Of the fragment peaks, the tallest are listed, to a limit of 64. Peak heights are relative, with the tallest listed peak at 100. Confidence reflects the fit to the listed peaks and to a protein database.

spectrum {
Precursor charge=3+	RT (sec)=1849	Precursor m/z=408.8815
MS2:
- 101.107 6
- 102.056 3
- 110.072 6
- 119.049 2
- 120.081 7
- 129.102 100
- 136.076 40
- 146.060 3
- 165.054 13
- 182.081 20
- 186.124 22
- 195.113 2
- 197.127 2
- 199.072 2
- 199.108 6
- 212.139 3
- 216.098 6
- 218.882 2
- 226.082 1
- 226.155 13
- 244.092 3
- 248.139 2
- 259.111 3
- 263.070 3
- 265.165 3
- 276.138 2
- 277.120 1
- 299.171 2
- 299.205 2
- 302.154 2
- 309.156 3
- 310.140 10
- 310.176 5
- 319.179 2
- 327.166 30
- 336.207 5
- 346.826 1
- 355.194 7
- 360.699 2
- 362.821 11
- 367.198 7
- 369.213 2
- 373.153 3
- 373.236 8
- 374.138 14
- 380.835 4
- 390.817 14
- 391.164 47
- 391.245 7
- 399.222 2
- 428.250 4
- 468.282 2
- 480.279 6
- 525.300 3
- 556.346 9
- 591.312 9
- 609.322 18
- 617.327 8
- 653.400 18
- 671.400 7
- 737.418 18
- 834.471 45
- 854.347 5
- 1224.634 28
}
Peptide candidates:
#1 KM(+15.99)DPKELGKY (firm, 99%)
Modified residues: oxidation on M2
Chemical formula: C54H89N13O17S
Explained intensity: 53%
Bond coverage: 8 of 9
Protein: Nucleotide sugar transporter SLC35D2 (SLC35D2, Q76EJ3)
Precursor neutral mass: 1223.623 Da
Residues the ladder does not order: K1-M2
Explained peaks: a1 = 101.107 | immonium E = 102.056 | immonium Y = 136.076 | y1 = 182.081 | b2-CH4SO = 212.139 | a2 = 248.139 | b2-NH3 = 259.111 | b2 = 276.138 | int(LGK) = 299.205 | y2 = 310.176 | b3-CH4SO = 327.166 | y6-NH3++ = 360.699 | y3 = 367.198 | y6++ = 369.213 | b3-H2O = 373.153 | b3-NH3 = 374.138 | b3 = 391.164 | int(KELG) = 428.250 | int(PKEL) = 468.282 | y4 = 480.279 | int(PKELG) = 525.300 | y5-H2O = 591.312 | y5 = 609.322 | int(PKELGK) = 653.400 | y6 = 737.418 | y7 = 834.471 | precursor = 1224.634

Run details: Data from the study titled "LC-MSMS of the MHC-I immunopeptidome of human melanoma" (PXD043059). Taxon: Homo sapiens. Conditions of this sample: extract: MHC class I immunoprecipitated peptides. Protease: none. Instrument: orbitrap.